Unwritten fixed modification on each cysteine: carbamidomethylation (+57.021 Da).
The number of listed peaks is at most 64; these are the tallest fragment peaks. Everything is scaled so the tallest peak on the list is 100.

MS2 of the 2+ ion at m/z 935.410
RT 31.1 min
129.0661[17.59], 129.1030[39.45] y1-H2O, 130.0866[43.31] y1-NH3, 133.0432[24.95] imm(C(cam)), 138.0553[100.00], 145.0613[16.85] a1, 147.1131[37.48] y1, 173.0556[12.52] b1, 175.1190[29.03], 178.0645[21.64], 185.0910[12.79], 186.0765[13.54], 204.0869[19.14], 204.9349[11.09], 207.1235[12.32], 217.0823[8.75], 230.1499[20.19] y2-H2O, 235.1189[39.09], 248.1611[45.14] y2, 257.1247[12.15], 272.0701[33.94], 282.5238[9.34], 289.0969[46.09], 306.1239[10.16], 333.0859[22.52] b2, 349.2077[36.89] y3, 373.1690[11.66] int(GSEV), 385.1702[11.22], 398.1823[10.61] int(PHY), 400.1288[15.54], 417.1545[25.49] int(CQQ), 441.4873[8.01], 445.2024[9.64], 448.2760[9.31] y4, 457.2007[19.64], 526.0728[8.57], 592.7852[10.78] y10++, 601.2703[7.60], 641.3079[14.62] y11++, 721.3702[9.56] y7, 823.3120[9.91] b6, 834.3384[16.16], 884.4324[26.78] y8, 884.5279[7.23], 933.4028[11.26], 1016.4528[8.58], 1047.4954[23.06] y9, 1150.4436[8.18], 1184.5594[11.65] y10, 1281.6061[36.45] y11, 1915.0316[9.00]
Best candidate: (+43.01)-ECQQPHYYGSEVTTK
Estimated confidence: probable
Alternatives: none found
Calculated mass: 1868.7999 Da
Backbone bonds with an ion: 11 of 14
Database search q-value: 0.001
Protein's organism: Homo sapiens
Measured neutral mass: 1868.805 Da

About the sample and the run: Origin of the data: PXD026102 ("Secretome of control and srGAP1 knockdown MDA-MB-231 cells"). The sample analysed here came from Homo sapiens. The sample: strain: MDA-MB-231; material: conditioned medium (secretome); health: breast cancer; time: 48 h conditioning. Digestion enzyme: trypsin. Mass spectrometer: Q Exactive HF.